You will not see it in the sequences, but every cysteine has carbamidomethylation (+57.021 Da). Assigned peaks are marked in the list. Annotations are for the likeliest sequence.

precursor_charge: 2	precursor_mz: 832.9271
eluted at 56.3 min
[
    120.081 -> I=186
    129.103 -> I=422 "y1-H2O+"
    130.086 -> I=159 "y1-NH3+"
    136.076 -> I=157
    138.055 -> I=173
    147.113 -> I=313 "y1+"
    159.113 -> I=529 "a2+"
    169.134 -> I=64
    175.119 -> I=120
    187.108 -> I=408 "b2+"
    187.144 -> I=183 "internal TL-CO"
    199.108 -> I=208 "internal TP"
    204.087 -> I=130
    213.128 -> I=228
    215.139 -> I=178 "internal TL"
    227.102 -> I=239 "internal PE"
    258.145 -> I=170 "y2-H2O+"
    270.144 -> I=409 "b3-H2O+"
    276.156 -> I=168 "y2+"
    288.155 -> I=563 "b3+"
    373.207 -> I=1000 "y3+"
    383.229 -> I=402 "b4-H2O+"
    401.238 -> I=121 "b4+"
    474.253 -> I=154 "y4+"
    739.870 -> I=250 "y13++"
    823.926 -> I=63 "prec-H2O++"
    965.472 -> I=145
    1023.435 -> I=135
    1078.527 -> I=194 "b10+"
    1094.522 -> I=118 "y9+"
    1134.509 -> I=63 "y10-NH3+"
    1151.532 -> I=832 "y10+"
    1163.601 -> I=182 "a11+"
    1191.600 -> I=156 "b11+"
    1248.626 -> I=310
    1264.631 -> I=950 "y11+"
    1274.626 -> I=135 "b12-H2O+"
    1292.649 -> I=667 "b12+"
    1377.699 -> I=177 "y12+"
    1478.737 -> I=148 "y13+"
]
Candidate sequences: {"SVTLLGENNQITPEK + a sodium ion in place of a proton (+21.982 Da) (site open)": "high"}

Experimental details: Derived from Dreissena polymorpha. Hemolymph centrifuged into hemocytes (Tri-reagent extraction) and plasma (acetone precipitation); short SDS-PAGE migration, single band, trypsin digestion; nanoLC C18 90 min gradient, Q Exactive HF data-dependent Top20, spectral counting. Enzyme used for proteolysis: trypsin. Instrument = Q Exactive HF.